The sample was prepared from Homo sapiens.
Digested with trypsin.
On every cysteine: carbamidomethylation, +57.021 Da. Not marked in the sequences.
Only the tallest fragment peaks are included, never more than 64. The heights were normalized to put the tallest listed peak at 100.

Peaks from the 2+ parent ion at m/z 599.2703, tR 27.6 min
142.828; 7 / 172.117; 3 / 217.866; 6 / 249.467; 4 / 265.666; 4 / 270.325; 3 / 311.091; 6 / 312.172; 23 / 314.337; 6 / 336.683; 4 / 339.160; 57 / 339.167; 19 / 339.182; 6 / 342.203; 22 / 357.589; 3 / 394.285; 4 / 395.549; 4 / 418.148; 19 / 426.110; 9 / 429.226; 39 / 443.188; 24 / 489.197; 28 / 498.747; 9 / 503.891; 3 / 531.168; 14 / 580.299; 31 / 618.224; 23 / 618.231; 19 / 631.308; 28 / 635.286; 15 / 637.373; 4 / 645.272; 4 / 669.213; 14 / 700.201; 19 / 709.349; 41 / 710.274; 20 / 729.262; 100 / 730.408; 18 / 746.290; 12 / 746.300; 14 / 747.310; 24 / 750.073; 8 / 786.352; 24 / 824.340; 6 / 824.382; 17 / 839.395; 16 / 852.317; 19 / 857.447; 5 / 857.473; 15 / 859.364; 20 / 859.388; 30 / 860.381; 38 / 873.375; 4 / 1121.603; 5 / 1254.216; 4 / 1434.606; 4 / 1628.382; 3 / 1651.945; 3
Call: [Gln->pyro-Glu]-QQVLQEAY[Phospho]R
Estimated confidence: near certain
Modified residues: cyclisation to pyroglutamate on the N-terminus and phosphorylation on Y8 | Elemental formula: C49H77N14O19P | Intensity explained: 28% | Bonds covered: 5 of 8 | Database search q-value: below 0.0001 | Protein match: Arsenite methyltransferase (AS3MT, Q9HBK9) | Taxon: Homo sapiens | Observed mass: 1196.526 Da | Order not fixed by the main ion series: Q1-V3, Y8-R9
Peak labels: b3 (339.17), y2 (418.15), b5 (580.30), y4 (618.23), b6 (709.35), y5-NH3 (729.26), y5 (746.29), y6 (859.36)